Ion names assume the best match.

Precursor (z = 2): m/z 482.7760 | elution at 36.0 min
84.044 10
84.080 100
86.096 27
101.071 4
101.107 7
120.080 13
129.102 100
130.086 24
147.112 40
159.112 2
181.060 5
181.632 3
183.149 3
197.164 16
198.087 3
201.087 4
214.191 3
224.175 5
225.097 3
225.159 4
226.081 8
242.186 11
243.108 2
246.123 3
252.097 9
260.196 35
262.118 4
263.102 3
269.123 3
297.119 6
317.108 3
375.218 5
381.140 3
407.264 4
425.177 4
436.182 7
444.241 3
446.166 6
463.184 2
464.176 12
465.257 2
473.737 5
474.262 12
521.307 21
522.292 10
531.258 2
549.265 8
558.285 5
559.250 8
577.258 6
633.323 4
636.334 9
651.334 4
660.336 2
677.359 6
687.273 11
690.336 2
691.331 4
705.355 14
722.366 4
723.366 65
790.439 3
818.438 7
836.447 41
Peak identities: K-NH3 immonium at 84.08 | L/I immonium at 86.10 | a(1) at 101.11 | F immonium at 120.08 | y(1)-H2O at 129.10 | y(1)-NH3 at 130.09 | y(1) at 147.11 | a(2) at 214.19 | b(2)-H2O at 224.18 | b(2)-NH3 at 225.16 | b(2) at 242.19 | y(2) at 260.20 | internal GGF at 262.12 | internal SDGG at 317.11 | y(3) at 407.26 | b(4) at 444.24 | precursor-NH3 2+ at 474.26 | y(5) at 521.31 | b(6) at 558.29 | y(6) at 636.33 | a(7) at 677.36 | b(7) at 705.36 | y(7) at 723.37 | a(8) at 790.44 | b(8) at 818.44 | y(8) at 836.45
Suggested sequence: KLSDGGFLK [99%]
Calculated monoisotopic mass: 963.5389 Da; Intensity explained: 74%; Cleavages seen: 7 of 8; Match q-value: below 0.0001; Residues whose order the peaks leave open: none

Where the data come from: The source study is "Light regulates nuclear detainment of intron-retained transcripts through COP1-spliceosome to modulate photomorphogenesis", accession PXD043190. Species of origin: Arabidopsis thaliana. The sample: genotype: DCS1 overexpression (YFP tag); treatment: immunoprecipitation bait DCS1 (YFP tag). The digesting enzyme was trypsin. Fragmentation: HCD; instrument: Orbitrap Fusion.